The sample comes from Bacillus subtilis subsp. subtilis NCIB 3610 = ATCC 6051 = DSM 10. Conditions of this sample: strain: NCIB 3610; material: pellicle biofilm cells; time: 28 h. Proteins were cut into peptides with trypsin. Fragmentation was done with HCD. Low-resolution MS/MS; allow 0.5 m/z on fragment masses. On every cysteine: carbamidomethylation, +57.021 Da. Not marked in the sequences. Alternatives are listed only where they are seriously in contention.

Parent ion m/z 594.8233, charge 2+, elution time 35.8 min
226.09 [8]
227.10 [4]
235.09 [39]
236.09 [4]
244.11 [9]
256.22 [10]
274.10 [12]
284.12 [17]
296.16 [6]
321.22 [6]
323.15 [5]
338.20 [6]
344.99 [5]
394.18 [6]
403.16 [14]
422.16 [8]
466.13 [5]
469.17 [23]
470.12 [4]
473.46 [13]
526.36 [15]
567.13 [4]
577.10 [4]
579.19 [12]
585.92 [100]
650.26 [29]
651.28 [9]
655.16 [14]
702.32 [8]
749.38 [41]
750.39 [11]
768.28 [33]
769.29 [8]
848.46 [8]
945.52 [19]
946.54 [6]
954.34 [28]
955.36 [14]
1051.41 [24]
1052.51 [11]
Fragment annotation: y2 +YR at 338.20, y3 +Q at 466.13, y4 +L at 579.19, y5 +A at 650.26, y6 +V at 749.38, y7 +V at 848.46, y8 +P at 945.52, y8^2 at 473.46, b2 +EN at 244.11, y2-17 at 321.22, b2-18 at 226.09, b3-18 at 323.15, b4-18 at 422.16, p-18^2 at 585.92, y5 isotope at 651.28, y6 isotope at 750.39, y8 isotope at 946.54
Match: ENPVVALQYR, probability 0.99
PTMs: none
Theoretical neutral mass: 1187.6299 Da
Error: +1.8 ppm
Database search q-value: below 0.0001
Source protein: Putative phage-related protein YobO (yobO, O34433)
Precursor neutral mass: 1187.632 Da